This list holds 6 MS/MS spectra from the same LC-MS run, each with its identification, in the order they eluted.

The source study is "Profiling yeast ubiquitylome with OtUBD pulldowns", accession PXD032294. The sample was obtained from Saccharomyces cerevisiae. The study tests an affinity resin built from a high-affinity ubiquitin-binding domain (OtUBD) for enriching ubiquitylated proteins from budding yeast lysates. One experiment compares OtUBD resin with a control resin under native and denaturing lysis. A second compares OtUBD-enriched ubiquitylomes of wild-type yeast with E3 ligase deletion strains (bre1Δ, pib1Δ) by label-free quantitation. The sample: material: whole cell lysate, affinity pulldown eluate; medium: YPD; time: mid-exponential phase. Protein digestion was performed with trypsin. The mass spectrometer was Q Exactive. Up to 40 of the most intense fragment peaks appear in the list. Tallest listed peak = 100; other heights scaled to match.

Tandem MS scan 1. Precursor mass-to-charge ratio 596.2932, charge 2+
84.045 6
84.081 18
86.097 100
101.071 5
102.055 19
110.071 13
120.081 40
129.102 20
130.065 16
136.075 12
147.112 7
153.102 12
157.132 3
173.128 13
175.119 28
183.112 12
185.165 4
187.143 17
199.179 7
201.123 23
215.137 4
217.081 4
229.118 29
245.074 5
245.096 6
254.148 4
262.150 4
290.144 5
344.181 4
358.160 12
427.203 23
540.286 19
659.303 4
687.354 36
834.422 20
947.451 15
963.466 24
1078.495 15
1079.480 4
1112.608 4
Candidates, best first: {"LDEFFLHDR": "near certain, 99%"}
Modified residues: none; Share of listed intensity explained: 69%; Bond coverage: 8 of 8; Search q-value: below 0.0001; Order taken from the database: none
Marked peaks:
84.045 6 Imm-E-H2O
84.081 18 ?
86.097 100 Imm-L/I
101.071 5 ?
102.055 19 Imm-E
110.071 13 Imm-H
120.081 40 Imm-F
129.102 20 ?
130.065 16 ?
136.075 12 ?
147.112 7 ?
153.102 12 ?
157.132 3 ?
173.128 13 ?
175.119 28 y1
183.112 12 ?
185.165 4 ?
187.143 17 ?
199.179 7 ?
201.123 23 a2
215.137 4 ?
217.081 4 internal DE-CO
229.118 29 b2
245.074 5 internal DE
245.096 6 ?
254.148 4 ?
262.150 4 ?
290.144 5 y2
344.181 4 y5 2+
358.160 12 b3
427.203 23 y3
540.286 19 y4
659.303 4 ?
687.354 36 y5
834.422 20 y6
947.451 15 ?
963.466 24 y7
1078.495 15 y8
1079.480 4 ?
1112.608 4 ?

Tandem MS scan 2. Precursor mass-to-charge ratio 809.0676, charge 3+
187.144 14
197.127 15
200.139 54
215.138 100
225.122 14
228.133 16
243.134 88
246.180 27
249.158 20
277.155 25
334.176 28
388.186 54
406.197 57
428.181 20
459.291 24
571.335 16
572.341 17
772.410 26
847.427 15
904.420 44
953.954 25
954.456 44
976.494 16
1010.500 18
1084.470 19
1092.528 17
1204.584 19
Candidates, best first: {"ELYLVDSETGRGEGFPTDNVVK": "very likely, 90%"}
Modified residues: none; Share of listed intensity explained: 70%; Bond coverage: 8 of 21; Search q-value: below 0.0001; Order taken from the database: E1-L2, D6-E13, G14-F15, P16-D18, N19-V20, V21-K22
Marked peaks:
187.144 14 ?
197.127 15 ?
200.139 54 ?
215.138 100 a2
225.122 14 b2-H2O
228.133 16 ?
243.134 88 b2
246.180 27 y2
249.158 20 internal LY-CO
277.155 25 internal LY
334.176 28 ?
388.186 54 b3-H2O
406.197 57 b3
428.181 20 ?
459.291 24 y4
571.335 16 ?
572.341 17 ?
772.410 26 y7
847.427 15 ?
904.420 44 y17 2+
953.954 25 y18 2+
954.456 44 y18 2+ isotope
976.494 16 y9
1010.500 18 y19 2+
1084.470 19 ?
1092.528 17 ?
1204.584 19 ?

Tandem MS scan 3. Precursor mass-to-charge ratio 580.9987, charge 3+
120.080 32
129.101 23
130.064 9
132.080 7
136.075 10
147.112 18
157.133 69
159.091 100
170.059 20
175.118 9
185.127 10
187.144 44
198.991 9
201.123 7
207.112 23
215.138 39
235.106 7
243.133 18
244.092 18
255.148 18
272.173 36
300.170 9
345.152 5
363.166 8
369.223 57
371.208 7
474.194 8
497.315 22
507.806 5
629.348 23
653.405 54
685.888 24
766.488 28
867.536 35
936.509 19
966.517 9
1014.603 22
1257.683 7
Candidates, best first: {"AIWLDQFTLGVKPPR": "near certain, 99%"}
Modified residues: none; Share of listed intensity explained: 75%; Bond coverage: 11 of 14; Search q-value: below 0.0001; Order taken from the database: A1-I2, D5-Q6, G10-V11
Marked peaks:
120.080 32 Imm-F
129.101 23 ?
130.064 9 ?
132.080 7 ?
136.075 10 ?
147.112 18 ?
157.133 69 a2
159.091 100 Imm-W
170.059 20 ?
175.118 9 y1
185.127 10 b2
187.144 44 internal TL-CO
198.991 9 ?
201.123 7 ?
207.112 23 ?
215.138 39 internal TL
235.106 7 ?
243.133 18 ?
244.092 18 internal DQ
255.148 18 ?
272.173 36 y2
300.170 9 internal IW
345.152 5 ?
363.166 8 ?
369.223 57 y3
371.208 7 b3
474.194 8 ?
497.315 22 y4
507.806 5 y9 2+
629.348 23 y11 2+
653.405 54 y6
685.888 24 y12 2+
766.488 28 y7
867.536 35 y8
936.509 19 ?
966.517 9 ?
1014.603 22 y9
1257.683 7 y11

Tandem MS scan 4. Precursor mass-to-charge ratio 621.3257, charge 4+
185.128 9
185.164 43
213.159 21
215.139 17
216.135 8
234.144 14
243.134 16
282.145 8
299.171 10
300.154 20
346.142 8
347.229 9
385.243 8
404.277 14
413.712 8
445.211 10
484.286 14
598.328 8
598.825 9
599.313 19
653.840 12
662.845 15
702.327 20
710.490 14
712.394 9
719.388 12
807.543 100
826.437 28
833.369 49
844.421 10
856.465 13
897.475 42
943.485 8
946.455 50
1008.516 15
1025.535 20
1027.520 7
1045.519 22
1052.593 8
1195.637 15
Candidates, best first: {"SKLEEDMLVIEGLQANLDHLSK": "near certain, 99%"}
Modified residues: none; Share of listed intensity explained: 72%; Bond coverage: 15 of 21; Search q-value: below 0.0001; Order taken from the database: S1-K2, L3-D6, G12-L13, S21-K22
Marked peaks:
185.128 9 ?
185.164 43 internal LV-CO
213.159 21 internal LV
215.139 17 internal LE-CO
216.135 8 b2
234.144 14 y2
243.134 16 internal LE
282.145 8 internal IEG-H2O
299.171 10 internal GLQ
300.154 20 internal IEG
346.142 8 ?
347.229 9 y3
385.243 8 ?
404.277 14 ?
413.712 8 ?
445.211 10 ?
484.286 14 y4
598.328 8 y11 2+
598.825 9 y11 2+ isotope
599.313 19 y5
653.840 12 y12-H2O 2+
662.845 15 y12 2+
702.327 20 b6
710.490 14 ?
712.394 9 y6
719.388 12 y13 2+
807.543 100 ?
826.437 28 y7
833.369 49 b7
844.421 10 ?
856.465 13 ?
897.475 42 y8
943.485 8 ?
946.455 50 b8
1008.516 15 y9-NH3
1025.535 20 y9
1027.520 7 b9-H2O
1045.519 22 b9
1052.593 8 ?
1195.637 15 y11

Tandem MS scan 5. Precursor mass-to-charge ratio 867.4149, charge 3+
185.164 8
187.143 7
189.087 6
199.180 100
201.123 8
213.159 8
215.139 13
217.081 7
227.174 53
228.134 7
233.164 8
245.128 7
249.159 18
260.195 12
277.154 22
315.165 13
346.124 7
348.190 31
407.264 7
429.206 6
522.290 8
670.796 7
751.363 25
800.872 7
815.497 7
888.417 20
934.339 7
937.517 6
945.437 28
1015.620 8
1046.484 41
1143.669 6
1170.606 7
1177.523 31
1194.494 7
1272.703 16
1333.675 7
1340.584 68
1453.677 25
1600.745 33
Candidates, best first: {"LLTDENSNIFIYMTGHGGDDFLK": "near certain, 99%"}
Modified residues: none; Share of listed intensity explained: 80%; Bond coverage: 12 of 22; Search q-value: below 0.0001; Order taken from the database: T3-I9, G17-D19, L22-K23
Marked peaks:
185.164 8 ?
187.143 7 internal LT-CO
189.087 6 internal TD-CO
199.180 100 a2
201.123 8 ?
213.159 8 ?
215.139 13 internal LT
217.081 7 internal TD
227.174 53 b2
228.134 7 internal NI
233.164 8 ?
245.128 7 ?
249.159 18 internal IY-CO
260.195 12 y2
277.154 22 internal IY
315.165 13 internal SNI
346.124 7 internal TDE
348.190 31 ?
407.264 7 y3
429.206 6 internal NSNI
522.290 8 y4
670.796 7 y12 2+
751.363 25 y7
800.872 7 y14 2+
815.497 7 ?
888.417 20 y8
934.339 7 ?
937.517 6 ?
945.437 28 y9
1015.620 8 ?
1046.484 41 y10
1143.669 6 ?
1170.606 7 ?
1177.523 31 y11
1194.494 7 ?
1272.703 16 ?
1333.675 7 ?
1340.584 68 y12
1453.677 25 y13
1600.745 33 y14

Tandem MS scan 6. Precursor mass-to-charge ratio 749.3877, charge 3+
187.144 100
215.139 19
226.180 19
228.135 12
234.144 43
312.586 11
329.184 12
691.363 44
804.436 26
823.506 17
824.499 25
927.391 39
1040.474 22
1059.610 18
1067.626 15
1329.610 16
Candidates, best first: {"NTIDTHMNIFAALLSQLESK": "very likely, 90%"}
Modified residues: none; Share of listed intensity explained: 80%; Bond coverage: 8 of 19; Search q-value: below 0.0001; Order taken from the database: N1-I3, D4-N8, S15-E18, S19-K20
Marked peaks:
187.144 100 internal TI-CO
215.139 19 internal TI
226.180 19 ?
228.135 12 internal NI
234.144 43 y2
312.586 11 ?
329.184 12 b3
691.363 44 y6
804.436 26 y7
823.506 17 ?
824.499 25 ?
927.391 39 b8
1040.474 22 b9
1059.610 18 y10
1067.626 15 ?
1329.610 16 b12